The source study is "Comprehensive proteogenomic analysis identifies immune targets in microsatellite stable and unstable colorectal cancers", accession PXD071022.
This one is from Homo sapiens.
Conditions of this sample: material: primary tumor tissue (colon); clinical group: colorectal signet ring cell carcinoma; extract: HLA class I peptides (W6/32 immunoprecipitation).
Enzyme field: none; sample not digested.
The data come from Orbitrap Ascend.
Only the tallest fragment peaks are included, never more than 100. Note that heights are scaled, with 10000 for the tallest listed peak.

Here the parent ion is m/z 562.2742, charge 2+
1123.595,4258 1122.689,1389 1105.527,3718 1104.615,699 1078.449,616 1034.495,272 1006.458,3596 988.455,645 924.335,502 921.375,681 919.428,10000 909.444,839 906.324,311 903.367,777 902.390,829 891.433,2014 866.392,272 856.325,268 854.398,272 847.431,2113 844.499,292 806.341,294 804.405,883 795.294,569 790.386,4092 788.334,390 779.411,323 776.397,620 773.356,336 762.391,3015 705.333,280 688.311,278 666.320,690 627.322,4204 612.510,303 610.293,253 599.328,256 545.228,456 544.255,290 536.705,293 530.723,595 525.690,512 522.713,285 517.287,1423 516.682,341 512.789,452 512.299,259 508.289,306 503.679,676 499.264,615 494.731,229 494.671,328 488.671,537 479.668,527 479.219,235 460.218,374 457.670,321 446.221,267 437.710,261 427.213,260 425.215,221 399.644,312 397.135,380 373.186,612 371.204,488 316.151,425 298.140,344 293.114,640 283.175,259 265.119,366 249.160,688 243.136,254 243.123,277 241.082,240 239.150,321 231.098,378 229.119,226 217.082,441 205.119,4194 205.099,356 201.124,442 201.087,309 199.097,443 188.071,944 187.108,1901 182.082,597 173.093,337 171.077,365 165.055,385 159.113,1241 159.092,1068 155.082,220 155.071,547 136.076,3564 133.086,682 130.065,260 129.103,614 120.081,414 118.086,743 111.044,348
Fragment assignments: [(118.086, "y1 +V"), (205.119, "y2 +S"), (909.444, "y7"), (371.204, "b3 +DVR"), (499.264, "b4 +Q"), (627.322, "b5 +Q"), (790.386, "b6 +Y"), (919.428, "b7 +E"), (460.218, "b7^2"), (1006.458, "b8 +S"), (316.151, "y3-H2O"), (479.219, "y4-H2O"), (891.433, "y7-H2O"), (446.221, "y7-H2O^2"), (610.293, "b5-NH3"), (773.356, "b6-NH3"), (988.455, "b8-H2O"), (494.731, "b8-H2O^2"), (187.108, "a2"), (599.328, "a5"), (762.391, "a6"), (217.082, "ES internal"), (265.119, "YE-CO internal"), (293.114, "YE internal"), (136.076, "immonium Y")]
Assignment: DVRQQYESV 99%
Formula: C47H74N14O18
Calculated mass: 1122.5306 Da
Error: +2.9 ppm
Intensity explained: 50%
Bonds covered: 7 of 8
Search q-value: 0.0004
Source protein: Vimentin (VIM, P08670)
Residues: 271-279
Neutral mass: 1122.534 Da
Order not shown by the fragments: D1-V2